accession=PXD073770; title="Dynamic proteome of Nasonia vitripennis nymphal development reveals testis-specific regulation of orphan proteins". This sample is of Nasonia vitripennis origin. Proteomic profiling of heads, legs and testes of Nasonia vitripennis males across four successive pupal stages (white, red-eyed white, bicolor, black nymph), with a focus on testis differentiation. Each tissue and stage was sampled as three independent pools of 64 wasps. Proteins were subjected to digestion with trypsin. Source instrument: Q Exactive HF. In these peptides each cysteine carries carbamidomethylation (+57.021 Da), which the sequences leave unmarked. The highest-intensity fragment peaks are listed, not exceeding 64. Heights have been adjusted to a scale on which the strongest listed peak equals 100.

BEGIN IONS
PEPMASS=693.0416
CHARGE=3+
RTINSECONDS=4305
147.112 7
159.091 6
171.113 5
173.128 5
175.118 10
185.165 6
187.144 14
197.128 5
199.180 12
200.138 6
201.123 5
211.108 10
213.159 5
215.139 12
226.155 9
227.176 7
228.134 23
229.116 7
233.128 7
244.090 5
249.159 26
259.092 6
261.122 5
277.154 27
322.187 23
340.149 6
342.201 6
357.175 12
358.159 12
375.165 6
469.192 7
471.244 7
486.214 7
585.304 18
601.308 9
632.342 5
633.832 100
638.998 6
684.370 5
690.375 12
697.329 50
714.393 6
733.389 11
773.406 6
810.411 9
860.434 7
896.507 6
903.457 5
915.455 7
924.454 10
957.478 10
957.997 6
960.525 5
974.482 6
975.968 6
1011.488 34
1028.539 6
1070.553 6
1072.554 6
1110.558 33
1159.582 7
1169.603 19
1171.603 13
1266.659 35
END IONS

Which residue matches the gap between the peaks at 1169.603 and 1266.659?
Here the gap is 97.056, a match for proline (P) with its residue mass of 97.053.

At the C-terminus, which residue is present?
That is arginine (R).

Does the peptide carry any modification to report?
Nope.

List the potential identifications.
1) VQEEVILPPGLEHSFVQR (prob. 99%)

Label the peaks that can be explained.
175.118	y1
773.406	y6
1072.554	y9
1169.603	y10
585.304	y10²⁺
1266.659	y11
633.832	y11²⁺
690.375	y12²⁺
228.134	b2
357.175	b3
486.214	b4
211.108	b2-NH3
340.149	b3-NH3
469.192	b4-NH3
200.138	a2
342.201	internal EVI
358.159	internal EEV
471.244	internal EEVI
Likely co-fragmented peptide: IYVSNIPYDFR, 2+, precursor 693.86. Ions: b2 277.154, y2 322.187, y5 697.329, y6 810.411, y7 924.454, y8 1011.488, y9 1110.558